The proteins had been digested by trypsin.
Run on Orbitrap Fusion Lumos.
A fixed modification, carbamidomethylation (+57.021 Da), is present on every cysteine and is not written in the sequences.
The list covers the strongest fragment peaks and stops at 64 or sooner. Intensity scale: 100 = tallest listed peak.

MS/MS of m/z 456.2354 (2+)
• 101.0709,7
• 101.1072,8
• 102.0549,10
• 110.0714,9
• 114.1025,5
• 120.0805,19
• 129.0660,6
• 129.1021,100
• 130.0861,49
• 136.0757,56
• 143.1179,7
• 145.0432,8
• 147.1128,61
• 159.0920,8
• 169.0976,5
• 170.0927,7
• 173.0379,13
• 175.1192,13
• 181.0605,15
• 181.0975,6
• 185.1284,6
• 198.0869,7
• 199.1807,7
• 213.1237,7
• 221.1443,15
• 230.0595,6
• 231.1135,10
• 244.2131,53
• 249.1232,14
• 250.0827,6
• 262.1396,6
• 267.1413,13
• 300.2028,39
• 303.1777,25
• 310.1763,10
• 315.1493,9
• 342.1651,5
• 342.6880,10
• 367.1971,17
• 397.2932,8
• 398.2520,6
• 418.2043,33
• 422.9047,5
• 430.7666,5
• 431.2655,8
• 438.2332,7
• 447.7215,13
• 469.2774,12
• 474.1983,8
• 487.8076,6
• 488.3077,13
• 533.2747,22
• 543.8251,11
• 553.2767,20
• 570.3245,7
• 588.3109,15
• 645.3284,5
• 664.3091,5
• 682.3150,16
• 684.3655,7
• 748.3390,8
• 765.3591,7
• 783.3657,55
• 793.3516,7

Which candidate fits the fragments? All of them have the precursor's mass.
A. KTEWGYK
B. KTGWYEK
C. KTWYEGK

A: KTEWGYK. How many b and y ions does each candidate match? 7 for A, 4 for B and 4 for C.

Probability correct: 99%
Fragment assignments:
* 147.11 = y1
* 310.18 = y2
* 367.20 = y3
* 553.28 = y4
* 682.32 = y5
* 783.37 = y6
* 765.36 = b6
* 129.10 = y1-H2O
* 130.09 = y1-NH3
* 664.31 = y5-H2O
* 213.12 = b2-NH3
* 342.17 = b3-NH3
* 101.11 = a1
* 447.72 = precursor-NH3(2+)
* 474.20 = internal TEWG
* 102.05 = imm. E
* 136.08 = imm. Y
* 159.09 = imm. W